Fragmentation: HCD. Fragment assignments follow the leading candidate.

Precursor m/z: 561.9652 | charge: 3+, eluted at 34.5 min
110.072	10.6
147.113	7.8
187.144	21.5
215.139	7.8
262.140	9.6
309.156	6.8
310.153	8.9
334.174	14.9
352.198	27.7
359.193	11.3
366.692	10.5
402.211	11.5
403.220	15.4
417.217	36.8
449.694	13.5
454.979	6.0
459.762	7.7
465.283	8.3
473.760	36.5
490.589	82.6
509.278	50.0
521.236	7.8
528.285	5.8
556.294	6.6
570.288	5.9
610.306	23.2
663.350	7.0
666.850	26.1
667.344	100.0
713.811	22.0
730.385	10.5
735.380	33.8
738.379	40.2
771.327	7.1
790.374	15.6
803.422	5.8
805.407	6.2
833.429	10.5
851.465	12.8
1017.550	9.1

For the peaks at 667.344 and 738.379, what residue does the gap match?
Gap 71.035: alanine (A), residue mass 71.037.

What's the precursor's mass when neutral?
It is 1682.874 Da, since (m/z − 1.00728) × 3 gives that value.

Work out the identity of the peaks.
y6+ 667.344, y14+++ 490.589, b10++ 509.278, y7+ 738.379, b8++ 417.217, b9++ 473.760, y14++ 735.380, b3+ 352.198, y13++ 666.850, y12++ 610.306, a2+ 187.144, y6++ 334.174, y8+ 851.465, y3+ 359.193, imm H 110.072, b8+ 833.429, y2+ 262.140, b10+ 1017.550, b4+ 465.283, int. PPNPD 521.236, b2+ 215.139, y1+ 147.113, b13++ 663.350, int. PPN 309.156, precursor-NH3+++ 556.294, y5+ 570.288, y15+++ 528.285

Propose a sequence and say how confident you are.
TLHIGSSHLAPPNPDK (99%)